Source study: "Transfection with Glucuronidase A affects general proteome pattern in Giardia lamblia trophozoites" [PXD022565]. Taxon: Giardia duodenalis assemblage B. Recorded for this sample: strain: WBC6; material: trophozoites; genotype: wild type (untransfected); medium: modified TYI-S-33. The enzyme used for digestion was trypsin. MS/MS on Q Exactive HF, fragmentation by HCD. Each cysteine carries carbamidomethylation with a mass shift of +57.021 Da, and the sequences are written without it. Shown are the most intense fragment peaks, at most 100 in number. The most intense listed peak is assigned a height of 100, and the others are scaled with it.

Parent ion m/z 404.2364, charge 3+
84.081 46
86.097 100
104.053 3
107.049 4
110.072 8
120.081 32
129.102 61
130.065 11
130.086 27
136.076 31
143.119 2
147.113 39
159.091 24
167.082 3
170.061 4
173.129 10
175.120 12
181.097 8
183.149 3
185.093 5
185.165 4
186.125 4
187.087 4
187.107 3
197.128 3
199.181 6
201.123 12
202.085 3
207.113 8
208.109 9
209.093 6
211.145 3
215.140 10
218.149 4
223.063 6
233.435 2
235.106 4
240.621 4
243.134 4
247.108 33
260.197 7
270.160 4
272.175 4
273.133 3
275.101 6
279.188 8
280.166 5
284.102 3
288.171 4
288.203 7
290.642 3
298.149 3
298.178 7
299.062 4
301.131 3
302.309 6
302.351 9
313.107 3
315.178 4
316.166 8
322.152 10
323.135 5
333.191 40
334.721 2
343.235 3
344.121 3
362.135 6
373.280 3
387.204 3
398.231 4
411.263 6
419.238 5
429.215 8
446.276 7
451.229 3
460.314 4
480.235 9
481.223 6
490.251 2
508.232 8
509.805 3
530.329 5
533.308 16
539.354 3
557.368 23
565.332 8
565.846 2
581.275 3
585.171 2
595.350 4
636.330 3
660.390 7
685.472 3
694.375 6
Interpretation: QPNWKPSLLK
Estimated probability: 99%
Modified residues: none; Formula: C57H91N15O14; Monoisotopic mass: 1209.6870 Da; Precursor error: +0.3 ppm; Share of listed intensity explained: 48%; Backbone bonds with an ion: 6 of 9; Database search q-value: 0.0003; Precursor neutral mass: 1209.687 Da
Peak assignments:
* 147.113 = y1
* 260.197 = y2
* 373.280 = y3
* 460.314 = y4
* 557.368 = y5
* 279.188 = y5^2
* 343.235 = y6^2
* 129.102 = y1-18
* 130.086 = y1-17
* 539.354 = y5-18
* 334.721 = y6-17^2
* 533.308 = y9-17^2
* 208.109 = b2-18
* 209.093 = b2-17
* 322.152 = b3-18
* 323.135 = b3-17
* 508.232 = b4-18
* 636.330 = b5-18
* 398.231 = prec-18^3
* 280.166 = int. PSL-18
* 298.178 = int. PSL
* 411.263 = int. PSLL
* 84.081 = imm. K-17
* 86.097 = imm. L/I
* 159.091 = imm. W